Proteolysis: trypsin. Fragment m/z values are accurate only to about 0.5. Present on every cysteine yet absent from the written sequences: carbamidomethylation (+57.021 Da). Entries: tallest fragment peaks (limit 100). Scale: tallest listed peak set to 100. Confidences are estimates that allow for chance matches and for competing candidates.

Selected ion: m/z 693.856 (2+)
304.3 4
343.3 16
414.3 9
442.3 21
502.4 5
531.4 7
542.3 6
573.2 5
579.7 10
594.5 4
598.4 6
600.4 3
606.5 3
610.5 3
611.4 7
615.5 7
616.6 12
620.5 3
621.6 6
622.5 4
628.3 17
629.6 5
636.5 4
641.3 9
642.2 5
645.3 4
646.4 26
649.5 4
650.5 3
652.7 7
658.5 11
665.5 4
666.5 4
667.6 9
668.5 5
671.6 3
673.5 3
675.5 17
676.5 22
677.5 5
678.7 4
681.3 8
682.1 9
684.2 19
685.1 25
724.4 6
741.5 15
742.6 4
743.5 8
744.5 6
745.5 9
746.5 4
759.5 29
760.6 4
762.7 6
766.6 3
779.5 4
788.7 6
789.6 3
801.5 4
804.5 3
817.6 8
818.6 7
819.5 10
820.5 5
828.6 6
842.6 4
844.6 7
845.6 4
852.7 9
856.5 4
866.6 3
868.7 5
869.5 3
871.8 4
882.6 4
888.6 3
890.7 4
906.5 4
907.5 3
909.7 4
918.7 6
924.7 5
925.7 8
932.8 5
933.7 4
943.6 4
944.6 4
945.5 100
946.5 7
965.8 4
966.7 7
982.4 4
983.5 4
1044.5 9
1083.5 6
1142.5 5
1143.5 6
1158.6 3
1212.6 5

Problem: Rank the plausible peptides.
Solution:
- DLNVWLDNIER [99%]

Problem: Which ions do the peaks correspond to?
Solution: [(304.3, "y2+"), (343.3, "b3+"), (414.3, "a4+"), (442.3, "b4+"), (531.4, "y4+"), (611.4, "b5-NH3+"), (628.3, "b5+"), (646.4, "y5+"), (685.1, "prec-H2O++"), (724.4, "b6-NH3+"), (741.5, "b6+"), (742.6, "b6+ isotope"), (759.5, "y6+"), (760.6, "y6+ isotope"), (856.5, "b7+"), (945.5, "y7+"), (946.5, "y7+ isotope"), (1044.5, "y8+"), (1158.6, "y9+"), (1212.6, "b10+")]

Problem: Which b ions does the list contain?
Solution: b3, b4, b5, b6, b7 and b10.

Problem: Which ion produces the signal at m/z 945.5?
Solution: The ion y7+ accounts for m/z 945.5: the last 7 residues (WLDNIER), charge 1+.